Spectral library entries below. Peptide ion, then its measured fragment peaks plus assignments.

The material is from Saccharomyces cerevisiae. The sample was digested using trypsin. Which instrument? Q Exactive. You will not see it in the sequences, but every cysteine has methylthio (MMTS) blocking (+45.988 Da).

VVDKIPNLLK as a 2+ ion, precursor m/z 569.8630
(84.045,45)
(84.081,232) "imm K-NH3"
(86.097,1000) "imm L/I"
(86.101,64)
(97.478,79)
(102.055,61)
(110.071,79)
(120.081,150)
(129.102,279) "y1-H2O"
(130.086,61) "y1-NH3"
(136.075,184)
(147.112,252) "y1"
(155.081,76)
(171.148,233) "a2"
(173.092,88)
(173.128,43)
(175.118,44)
(197.127,43)
(199.144,55) "b2"
(199.180,177)
(201.086,292)
(228.133,177) "int(NL)"
(229.117,45)
(244.129,141) "int(DK)"
(244.165,46)
(260.196,80) "y2"
(314.169,156) "b3"
(486.289,315)
(539.314,48)
(584.374,330) "y5"
(637.700,49)
(713.414,206)
(730.398,54)
(826.500,64)
(939.582,52)
(940.572,164) "y8"
(941.594,51)
Probability correct: 98%

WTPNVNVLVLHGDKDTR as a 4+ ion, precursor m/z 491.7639
(136.075,402)
(147.112,219)
(159.091,256) "imm W"
(175.119,77) "y1"
(185.164,66) "int(VL-CO)"
(186.123,91) "int(NV-CO)"
(212.103,229) "int(PN)"
(213.159,98) "int(VL)"
(214.118,93) "int(NV)"
(216.115,52)
(254.149,87)
(260.106,98)
(266.150,61)
(271.108,64)
(276.166,1000) "y2"
(311.170,107) "int(PNV)"
(327.203,58) "int(NVL)"
(369.201,53)
(382.654,54)
(414.702,184) "y7 2+"
(425.212,66) "int(PNVN)"
(471.240,66) "y8 2+"
(473.236,87)
(519.288,89) "y4"
(520.780,54) "y9 2+"
(553.247,70)
(577.317,260) "y10 2+"
(691.335,202) "y6"
(765.393,65)
(768.426,59)
(828.392,203) "y7"
(878.477,79)
Probability correct: 99%

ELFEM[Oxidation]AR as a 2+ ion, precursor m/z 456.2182
(70.065,47)
(72.081,86)
(84.045,73) "imm E-H2O"
(84.081,38)
(86.097,327) "imm L/I"
(102.055,85) "a1"
(120.080,1000) "imm F"
(129.065,51)
(129.102,106)
(141.065,55)
(175.118,108) "y1"
(185.164,78)
(197.128,345)
(213.159,88)
(215.138,588) "a2"
(225.122,82) "b2-H2O"
(233.163,43)
(243.132,77) "b2"
(246.155,121) "y2"
(249.122,84) "int(FE-CO)"
(277.117,97) "int(FE)"
(285.143,21)
(300.676,69)
(303.154,34) "y5-CH4SO 2+"
(312.165,34)
(317.142,49)
(329.192,162) "y3-CH4SO"
(335.153,120) "y5 2+"
(372.192,22) "b3-H2O"
(393.190,246) "y3"
(440.223,68)
(458.233,259) "y4-CH4SO"
(504.218,72) "y4-H2O"
(522.232,404) "y4"
(578.276,19)
(600.345,97)
(605.300,457) "y5-CH4SO"
(651.284,18) "y5-H2O"
(669.299,370) "y5"
(699.412,48)
Probability correct: 99%

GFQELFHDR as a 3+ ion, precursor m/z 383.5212
(84.045,119) "imm E-H2O"
(84.081,88)
(86.097,375) "imm L/I"
(101.071,77) "imm Q"
(104.053,310)
(110.072,82) "imm H"
(120.081,1000) "imm F"
(129.066,50)
(129.102,132)
(130.086,78)
(147.112,152)
(172.115,64)
(175.119,177) "y1"
(177.102,555) "a2"
(197.128,197)
(205.097,53) "b2"
(212.103,58)
(214.105,84) "y3 2+"
(215.138,56)
(217.136,207)
(230.113,37)
(233.164,54) "int(LF-CO)"
(240.097,44)
(246.179,41)
(260.196,61)
(261.157,150) "int(LF)"
(287.639,77) "y4 2+"
(290.145,94) "y2"
(399.698,73) "y6-H2O 2+"
(407.263,45)
(427.204,207) "y3"
(463.726,106) "y7-H2O 2+"
(464.220,120) "y7-NH3 2+"
(506.332,48)
(521.307,140)
(522.292,102)
(574.271,190) "y4"
(617.365,46)
(634.391,104)
(687.355,110) "y5"
Probability correct: 99%